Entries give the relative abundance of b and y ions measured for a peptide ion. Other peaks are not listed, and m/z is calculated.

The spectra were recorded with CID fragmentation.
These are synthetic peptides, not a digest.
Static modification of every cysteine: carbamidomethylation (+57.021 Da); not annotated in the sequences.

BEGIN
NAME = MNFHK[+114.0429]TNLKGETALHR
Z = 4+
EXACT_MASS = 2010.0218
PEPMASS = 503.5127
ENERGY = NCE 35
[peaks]
x:156.593 | abundance:1 | ion:y2++
x:175.119 | abundance:5 | ion:y1
x:213.135 | abundance:3 | ion:y3++
x:246.091 | abundance:7 | ion:b2
x:248.653 | abundance:2 | ion:y4++
x:299.177 | abundance:5 | ion:y5++
x:312.178 | abundance:18 | ion:y2
x:380.216 | abundance:2 | ion:y10+++
x:386.682 | abundance:2 | ion:b5++
x:392.209 | abundance:4 | ion:y7++
x:393.159 | abundance:3 | ion:b3
x:413.898 | abundance:4 | ion:y11+++
x:425.262 | abundance:26 | ion:y3
x:429.221 | abundance:1 | ion:b10+++
x:437.205 | abundance:3 | ion:b6++
x:456.257 | abundance:9 | ion:y8++
x:472.235 | abundance:4 | ion:b11+++
x:494.611 | abundance:42 | ion:y12+++
x:496.299 | abundance:6 | ion:y4
x:512.799 | abundance:4 | ion:y9++
x:529.596 | abundance:3 | ion:b13+++
x:530.218 | abundance:5 | ion:b4
x:540.297 | abundance:38 | ion:y13+++
x:550.769 | abundance:4 | ion:b8++
x:567.291 | abundance:2 | ion:b14+++
x:569.820 | abundance:5 | ion:y10++
x:589.320 | abundance:77 | ion:y14+++
x:597.347 | abundance:6 | ion:y5
x:612.977 | abundance:5 | ion:b15+++
x:614.816 | abundance:3 | ion:b9++
x:620.344 | abundance:7 | ion:y11++
x:627.334 | abundance:100 | ion:y15+++
x:643.327 | abundance:2 | ion:b10++
x:707.848 | abundance:11 | ion:b11++
x:726.389 | abundance:2 | ion:y6
x:741.413 | abundance:8 | ion:y12++
x:758.372 | abundance:8 | ion:b12++
x:772.356 | abundance:1 | ion:b5
x:783.411 | abundance:7 | ion:y7
x:793.891 | abundance:19 | ion:b13++
x:809.942 | abundance:1 | ion:y13++
x:850.433 | abundance:3 | ion:b14++
x:1100.531 | abundance:1 | ion:b8
END

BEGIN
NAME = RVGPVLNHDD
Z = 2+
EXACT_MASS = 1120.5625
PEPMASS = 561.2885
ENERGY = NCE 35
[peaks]
x:249.072 | abundance:2 | ion:y2
x:256.177 | abundance:1 | ion:b2
x:313.198 | abundance:1 | ion:b3
x:386.131 | abundance:13 | ion:y3
x:437.256 | abundance:17 | ion:b8++
x:483.238 | abundance:4 | ion:y9++
x:494.770 | abundance:100 | ion:b9++
x:500.174 | abundance:8 | ion:y4
x:509.319 | abundance:13 | ion:b5
x:613.258 | abundance:6 | ion:y5
x:622.404 | abundance:21 | ion:b6
x:736.446 | abundance:38 | ion:b7
x:809.379 | abundance:1 | ion:y7
x:866.400 | abundance:2 | ion:y8
x:873.505 | abundance:6 | ion:b8
END

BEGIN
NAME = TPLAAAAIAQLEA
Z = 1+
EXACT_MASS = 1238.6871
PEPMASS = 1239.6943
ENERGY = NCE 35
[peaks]
x:454.266 | abundance:2 | ion:b5
x:525.303 | abundance:1 | ion:b6
x:596.340 | abundance:3 | ion:b7
x:709.424 | abundance:17 | ion:b8
x:780.461 | abundance:17 | ion:b9
x:857.473 | abundance:2 | ion:y9
x:908.520 | abundance:21 | ion:b10
x:1021.604 | abundance:90 | ion:b11
x:1138.647 | abundance:2 | ion:y12
x:1150.647 | abundance:100 | ion:b12
END

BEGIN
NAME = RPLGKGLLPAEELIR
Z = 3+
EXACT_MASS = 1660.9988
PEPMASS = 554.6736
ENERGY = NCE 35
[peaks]
x:175.119 | abundance:2 | ion:y1
x:254.161 | abundance:5 | ion:b2
x:288.203 | abundance:2 | ion:y2
x:361.737 | abundance:5 | ion:b7++
x:367.245 | abundance:9 | ion:b3
x:401.287 | abundance:5 | ion:y3
x:414.235 | abundance:84 | ion:y7++
x:418.279 | abundance:47 | ion:b8++
x:424.267 | abundance:4 | ion:b4
x:466.806 | abundance:3 | ion:b9++
x:470.777 | abundance:7 | ion:y8++
x:502.324 | abundance:4 | ion:b10++
x:530.330 | abundance:9 | ion:y4
x:566.846 | abundance:2 | ion:b11++
x:609.383 | abundance:4 | ion:b6
x:631.367 | abundance:4 | ion:b12++
x:659.372 | abundance:18 | ion:y5
x:687.909 | abundance:4 | ion:b13++
x:722.467 | abundance:11 | ion:b7
x:730.409 | abundance:18 | ion:y6
x:744.451 | abundance:4 | ion:b14++
x:753.456 | abundance:7 | ion:y14++
x:827.462 | abundance:100 | ion:y7
x:835.551 | abundance:41 | ion:b8
x:940.546 | abundance:3 | ion:y8
END

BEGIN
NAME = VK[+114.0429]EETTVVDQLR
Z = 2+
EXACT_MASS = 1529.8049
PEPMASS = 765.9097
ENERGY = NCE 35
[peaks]
x:288.203 | abundance:6 | ion:y2
x:342.214 | abundance:19 | ion:b2
x:401.701 | abundance:3 | ion:b6++
x:416.262 | abundance:30 | ion:y3
x:471.256 | abundance:24 | ion:b3
x:500.769 | abundance:6 | ion:b8++
x:530.785 | abundance:4 | ion:y9++
x:531.289 | abundance:51 | ion:y4
x:558.283 | abundance:7 | ion:b9++
x:595.307 | abundance:3 | ion:y10++
x:600.299 | abundance:26 | ion:b4
x:622.312 | abundance:3 | ion:b10++
x:630.357 | abundance:70 | ion:y5
x:678.854 | abundance:4 | ion:b11++
x:701.346 | abundance:39 | ion:b5
x:716.376 | abundance:43 | ion:y11++
x:729.425 | abundance:51 | ion:y6
x:802.394 | abundance:18 | ion:b6
x:830.473 | abundance:35 | ion:y7
x:901.463 | abundance:34 | ion:b7
x:931.521 | abundance:43 | ion:y8
x:1000.531 | abundance:26 | ion:b8
x:1060.563 | abundance:45 | ion:y9
x:1115.558 | abundance:16 | ion:b9
x:1189.606 | abundance:100 | ion:y10
x:1243.616 | abundance:4 | ion:b10
x:1356.701 | abundance:11 | ion:b11
END

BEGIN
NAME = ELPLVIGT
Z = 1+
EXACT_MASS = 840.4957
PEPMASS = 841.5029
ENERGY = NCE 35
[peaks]
x:389.239 | abundance:3 | ion:y4
x:453.271 | abundance:8 | ion:b4
x:552.339 | abundance:69 | ion:b5
x:599.376 | abundance:55 | ion:y6
x:665.423 | abundance:100 | ion:b6
x:712.460 | abundance:2 | ion:y7
x:722.445 | abundance:49 | ion:b7
END

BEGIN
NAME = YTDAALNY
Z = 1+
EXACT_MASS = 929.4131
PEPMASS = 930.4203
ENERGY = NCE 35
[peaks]
x:265.118 | abundance:1 | ion:b2
x:296.124 | abundance:4 | ion:y2
x:380.145 | abundance:7 | ion:b3
x:409.208 | abundance:9 | ion:y3
x:451.182 | abundance:7 | ion:b4
x:480.245 | abundance:8 | ion:y4
x:522.219 | abundance:39 | ion:b5
x:551.282 | abundance:7 | ion:y5
x:635.304 | abundance:95 | ion:b6
x:666.309 | abundance:15 | ion:y6
x:749.346 | abundance:100 | ion:b7
x:767.357 | abundance:6 | ion:y7
END